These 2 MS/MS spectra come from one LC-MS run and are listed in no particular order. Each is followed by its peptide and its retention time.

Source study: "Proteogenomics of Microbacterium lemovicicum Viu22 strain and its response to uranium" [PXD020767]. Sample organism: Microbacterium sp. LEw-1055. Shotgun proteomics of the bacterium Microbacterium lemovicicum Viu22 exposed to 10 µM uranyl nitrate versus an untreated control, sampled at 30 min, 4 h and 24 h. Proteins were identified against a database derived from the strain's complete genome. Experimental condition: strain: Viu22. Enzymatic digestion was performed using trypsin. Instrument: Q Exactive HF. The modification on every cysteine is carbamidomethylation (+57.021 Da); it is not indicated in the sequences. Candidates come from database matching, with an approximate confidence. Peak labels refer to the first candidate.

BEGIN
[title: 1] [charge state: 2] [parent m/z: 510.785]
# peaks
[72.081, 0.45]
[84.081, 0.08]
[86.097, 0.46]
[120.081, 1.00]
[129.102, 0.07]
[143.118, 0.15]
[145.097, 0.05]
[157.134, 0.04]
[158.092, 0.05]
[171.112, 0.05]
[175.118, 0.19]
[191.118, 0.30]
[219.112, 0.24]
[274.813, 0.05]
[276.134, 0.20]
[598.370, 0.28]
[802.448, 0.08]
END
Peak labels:
imm. V	72.081
imm. F	120.081
y1-NH3	158.092
y1	175.118
a2	191.118
b2	219.112
b3	276.134
y5	598.370
y7	802.448
Sequences that fit:
1) FAGFPVQVR: high, 99%
Retention time: 75.0 min

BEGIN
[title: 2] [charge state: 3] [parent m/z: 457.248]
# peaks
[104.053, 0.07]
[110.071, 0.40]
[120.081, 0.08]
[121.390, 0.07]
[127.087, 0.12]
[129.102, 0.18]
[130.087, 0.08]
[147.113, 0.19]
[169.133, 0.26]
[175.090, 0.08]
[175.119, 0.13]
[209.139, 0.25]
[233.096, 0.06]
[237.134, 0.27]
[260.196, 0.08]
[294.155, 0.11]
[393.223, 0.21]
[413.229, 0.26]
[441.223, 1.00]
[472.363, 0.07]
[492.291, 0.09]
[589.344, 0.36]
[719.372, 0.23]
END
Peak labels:
imm. M	104.053
imm. H	110.071
imm. F	120.081
y1-H2O	129.102
y1-NH3	130.087
y1	147.113
a2	209.139
b2	237.134
y2	260.196
b3	294.155
a4	413.229
b4	441.223
y7	719.372
Sequences that fit:
1) HVGFPIAMEGALK: high, 99%
Retention time: 75.8 min